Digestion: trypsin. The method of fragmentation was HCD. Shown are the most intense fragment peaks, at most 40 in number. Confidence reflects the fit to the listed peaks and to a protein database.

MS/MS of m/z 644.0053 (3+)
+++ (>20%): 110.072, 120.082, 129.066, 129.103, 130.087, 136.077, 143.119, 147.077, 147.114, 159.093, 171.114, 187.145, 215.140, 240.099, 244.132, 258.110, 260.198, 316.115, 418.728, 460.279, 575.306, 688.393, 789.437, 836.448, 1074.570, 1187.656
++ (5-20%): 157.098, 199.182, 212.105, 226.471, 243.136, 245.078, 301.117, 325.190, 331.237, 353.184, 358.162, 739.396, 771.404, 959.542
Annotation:
147.114	y1 +K
260.198	y2 +I
331.237	y3 +A
460.279	y4 +E
575.306	y5 +D
688.393	y6 +I
789.437	y7 +T
959.542	y9 +GL
1074.570	y10 +D
1187.656	y11 +L
258.110	b2 +EQ
129.103	y1-H2O
130.087	y1-NH3
771.404	y14-H2O 2+
240.099	b2-H2O
353.184	b3-H2O
143.119	internal-GL-CO
171.114	internal-GL
187.145	internal-LT-CO
215.140	internal-LT
243.136	internal-IE
244.132	internal-DK
245.078	internal-ED
316.115	internal-DEA
358.162	internal-IED
Proposed peptide: EQIEDKLDGLTIDEAIK
Confidence in the match: 0.99
Lower-ranked matches: none in contention
Matched intensity: 67%; Bonds covered: 11 of 16; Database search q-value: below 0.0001; Precursor neutral mass: 1928.994 Da; Residues the ladder does not order: E1-Q2, I3-K6, G9-L10